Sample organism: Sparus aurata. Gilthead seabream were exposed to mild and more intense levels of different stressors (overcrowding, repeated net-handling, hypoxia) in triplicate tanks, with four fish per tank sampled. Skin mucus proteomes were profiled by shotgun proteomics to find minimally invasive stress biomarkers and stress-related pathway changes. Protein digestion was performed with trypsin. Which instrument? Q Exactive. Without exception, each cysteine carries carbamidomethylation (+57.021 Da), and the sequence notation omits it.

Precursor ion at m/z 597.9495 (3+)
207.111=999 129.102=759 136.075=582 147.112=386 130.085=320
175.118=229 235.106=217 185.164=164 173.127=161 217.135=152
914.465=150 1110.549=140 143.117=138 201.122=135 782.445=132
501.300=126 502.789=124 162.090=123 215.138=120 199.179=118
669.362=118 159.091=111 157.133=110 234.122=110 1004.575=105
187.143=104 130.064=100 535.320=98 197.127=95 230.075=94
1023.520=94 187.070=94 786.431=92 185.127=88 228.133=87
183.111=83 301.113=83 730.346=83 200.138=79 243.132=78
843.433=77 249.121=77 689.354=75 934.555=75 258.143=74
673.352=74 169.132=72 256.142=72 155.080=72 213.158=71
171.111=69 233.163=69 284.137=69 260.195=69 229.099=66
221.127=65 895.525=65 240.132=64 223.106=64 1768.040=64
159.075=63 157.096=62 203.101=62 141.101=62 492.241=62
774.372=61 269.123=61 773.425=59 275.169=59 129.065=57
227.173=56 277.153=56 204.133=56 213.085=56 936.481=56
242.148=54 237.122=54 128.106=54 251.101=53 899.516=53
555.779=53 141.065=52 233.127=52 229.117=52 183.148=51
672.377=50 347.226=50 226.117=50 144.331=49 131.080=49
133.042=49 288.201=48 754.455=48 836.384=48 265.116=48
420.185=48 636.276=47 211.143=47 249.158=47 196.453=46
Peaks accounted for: {"129.10": "y1-H2O", "130.09": "y1-NH3", "136.08": "immonium Y", "147.11": "y1", "207.11": "a2", "235.11": "b2", "258.14": "y2-NH3", "275.17": "y2", "301.11": "internal-ADN", "535.32": "y4", "555.78": "y9++", "672.38": "y5", "773.43": "y6", "936.48": "y7", "1023.52": "y8", "1110.55": "y9"}
Match: SFADNFSSYTHFLQK
Confidence in the match: near certain
Other possibilities: -
Mods: none; Elemental formula: C83H114N20O25; Calculated mass: 1790.8264 Da; Mass error: +0.2 ppm; Cleavages seen: 9 of 14; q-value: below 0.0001; From protein: Protein phosphatase 1 regulatory subunit 21 (PPP1R21, A0A671YQL8); Location: 342-356; Organism: Sparus aurata; Stretches of unproven order: S1-F2, A3-F6, F12-L13